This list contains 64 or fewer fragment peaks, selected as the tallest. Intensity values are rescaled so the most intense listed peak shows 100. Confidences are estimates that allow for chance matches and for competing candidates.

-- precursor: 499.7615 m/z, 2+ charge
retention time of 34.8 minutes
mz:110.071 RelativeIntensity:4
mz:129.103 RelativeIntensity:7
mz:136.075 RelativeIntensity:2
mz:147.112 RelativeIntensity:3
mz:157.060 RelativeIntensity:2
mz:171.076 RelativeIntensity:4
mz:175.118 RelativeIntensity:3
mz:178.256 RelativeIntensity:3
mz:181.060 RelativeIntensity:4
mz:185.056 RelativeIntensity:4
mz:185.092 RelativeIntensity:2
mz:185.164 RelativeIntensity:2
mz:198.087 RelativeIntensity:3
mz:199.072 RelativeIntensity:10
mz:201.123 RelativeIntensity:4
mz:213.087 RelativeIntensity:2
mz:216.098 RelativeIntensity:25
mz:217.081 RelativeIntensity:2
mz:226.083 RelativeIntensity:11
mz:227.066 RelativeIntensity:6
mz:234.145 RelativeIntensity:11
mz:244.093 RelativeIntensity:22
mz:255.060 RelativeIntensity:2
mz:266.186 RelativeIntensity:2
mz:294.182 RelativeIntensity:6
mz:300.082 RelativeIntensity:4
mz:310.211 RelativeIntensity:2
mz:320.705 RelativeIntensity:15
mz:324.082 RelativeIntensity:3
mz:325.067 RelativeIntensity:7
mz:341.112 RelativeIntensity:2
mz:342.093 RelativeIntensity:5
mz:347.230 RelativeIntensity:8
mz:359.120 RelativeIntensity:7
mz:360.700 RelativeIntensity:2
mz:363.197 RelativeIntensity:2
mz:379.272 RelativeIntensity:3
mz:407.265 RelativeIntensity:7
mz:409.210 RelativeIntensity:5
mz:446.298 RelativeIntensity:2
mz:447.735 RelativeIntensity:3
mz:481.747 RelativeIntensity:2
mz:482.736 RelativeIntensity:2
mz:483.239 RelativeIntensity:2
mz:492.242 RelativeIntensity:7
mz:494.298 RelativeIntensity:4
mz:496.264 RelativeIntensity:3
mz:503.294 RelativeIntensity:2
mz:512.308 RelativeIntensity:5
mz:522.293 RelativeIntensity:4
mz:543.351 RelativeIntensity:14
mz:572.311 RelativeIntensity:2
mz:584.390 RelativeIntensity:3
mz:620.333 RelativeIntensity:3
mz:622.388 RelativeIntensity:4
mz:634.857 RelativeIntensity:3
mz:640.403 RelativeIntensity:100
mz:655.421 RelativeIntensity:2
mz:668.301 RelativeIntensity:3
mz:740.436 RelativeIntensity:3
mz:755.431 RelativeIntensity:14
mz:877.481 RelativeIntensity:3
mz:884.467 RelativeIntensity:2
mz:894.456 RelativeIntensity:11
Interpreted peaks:
- y1-H2O, 129.103
- y1, 147.112
- internal DP-CO, 185.092
- internal IS, 201.123
- internal DP, 213.087
- a2, 216.098
- b2-H2O, 226.083
- b2-NH3, 227.066
- y2, 234.145
- b2, 244.093
- internal PPV, 294.182
- internal PVI, 310.211
- y6²⁺, 320.705
- b3-H2O, 341.112
- b3-NH3, 342.093
- y3, 347.230
- b3, 359.120
- internal PPVI, 407.265
- internal DPPV, 409.210
- y4, 446.298
- internal PPVIS, 494.298
- y5, 543.351
- y6-H2O, 622.388
- y6, 640.403
- y7, 755.431
- y8, 884.467
Likeliest peptide: NEDPPVISK (0.99)
PTMs: none
Chemical formula: C43H71N11O16
Calculated monoisotopic mass: 997.5080 Da
Precursor error: +0.4 ppm
Intensity explained: 69%
Cleavages seen: 8 of 8
Protein: Centrosome-associated protein 350 (CEP350, Q5VT06)
Location: 579-587
Protein's organism: Homo sapiens
Observed mass: 997.508 Da
Order not fixed by the main ion series: none

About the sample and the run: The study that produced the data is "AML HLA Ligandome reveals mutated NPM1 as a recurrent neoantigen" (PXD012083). The analysed material came from Homo sapiens. Recorded for this sample: clinical group: acute myeloid leukemia; extract: HLA-bound peptides (immunoprecipitation). Note that the peptides were measured with no protease digestion. Ions fragmented via HCD.